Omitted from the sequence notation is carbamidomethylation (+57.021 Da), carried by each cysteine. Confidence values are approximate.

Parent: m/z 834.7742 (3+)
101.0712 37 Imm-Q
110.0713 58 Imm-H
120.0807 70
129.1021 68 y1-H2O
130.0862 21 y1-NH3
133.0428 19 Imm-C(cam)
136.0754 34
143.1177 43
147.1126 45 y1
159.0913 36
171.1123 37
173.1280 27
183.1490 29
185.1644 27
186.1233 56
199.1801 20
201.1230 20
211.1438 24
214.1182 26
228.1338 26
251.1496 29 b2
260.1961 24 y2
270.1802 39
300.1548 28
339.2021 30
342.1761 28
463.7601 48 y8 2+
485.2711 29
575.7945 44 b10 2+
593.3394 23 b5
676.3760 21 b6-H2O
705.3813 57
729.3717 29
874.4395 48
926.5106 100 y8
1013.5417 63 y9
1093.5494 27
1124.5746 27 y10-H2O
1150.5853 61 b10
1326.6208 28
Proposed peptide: HLQTITLDNNPLQ[Deamidated]SPPAQICIK
Assignment confidence: low
Other contenders: HLQTITLDNNPLQSPPAQICIK isolated at M+1, very low
Deamidation and a 13C precursor both add about 1 Da.
Source protein: DISP complex protein LRCH3 (LRCH3, Q96II8)
Residues: 242-263
Organism: Homo sapiens
Neutral mass: 2501.301 Da

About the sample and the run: The sample material stems from Homo sapiens. Sample conditions: method: strong cation exchange fractionation; extract: strong cation exchange peptide fraction; fraction: SCX fraction X. The proteins underwent trypsin digestion. Precursors were fragmented using HCD.